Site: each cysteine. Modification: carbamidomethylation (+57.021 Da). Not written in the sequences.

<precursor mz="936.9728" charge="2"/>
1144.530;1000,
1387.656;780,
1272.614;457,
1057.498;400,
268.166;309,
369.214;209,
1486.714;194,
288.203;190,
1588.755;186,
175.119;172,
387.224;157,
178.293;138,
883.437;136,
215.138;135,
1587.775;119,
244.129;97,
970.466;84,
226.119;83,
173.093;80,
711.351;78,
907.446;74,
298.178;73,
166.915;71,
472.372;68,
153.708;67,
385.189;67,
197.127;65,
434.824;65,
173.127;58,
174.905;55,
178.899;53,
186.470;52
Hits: {"ATLTVDKSSSTAYMELR": 0.45, "ATLTVDKSSSATYMELR": 0.45}
Another sequence also explains some of the peaks.
Ions assigned, taking the likeliest candidate:
1144.530;1000 <y(10)>,
1387.656;780 <y(12)>,
1272.614;457 <y(11)>,
1057.498;400 <y(9)>,
268.166;309 <b(3)-H2O>,
369.214;209 <b(4)-H2O>,
1486.714;194 <y(13)>,
288.203;190 <y(2)>,
1588.755;186 <?>,
175.119;172 <y(1)>,
387.224;157 <b(4)>,
178.293;138 <?>,
883.437;136 <y(7)>,
215.138;135 <internal TL>,
1587.775;119 <y(14)>,
244.129;97 <internal DK>,
970.466;84 <y(8)>,
226.119;83 <?>,
173.093;80 <b(2)>,
711.351;78 <y(5)>,
907.446;74 <?>,
298.178;73 <?>,
166.915;71 <?>,
472.372;68 <?>,
153.708;67 <?>,
385.189;67 <?>,
197.127;65 <internal TL-H2O>,
434.824;65 <?>,
173.127;58 <?>,
174.905;55 <?>,
178.899;53 <?>,
186.470;52 <?>

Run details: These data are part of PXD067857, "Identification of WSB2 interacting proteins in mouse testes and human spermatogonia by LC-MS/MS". The study covers Homo sapiens and Mus musculus. Recorded for this sample: material: testis lysate; treatment: control IgG pull-down. The digest was prepared with trypsin. The mass spectrometer used for acquisition was Orbitrap Fusion Lumos. These are deconvoluted peaks, so an ion of higher charge, the precursor included, can appear at its 1+ m/z.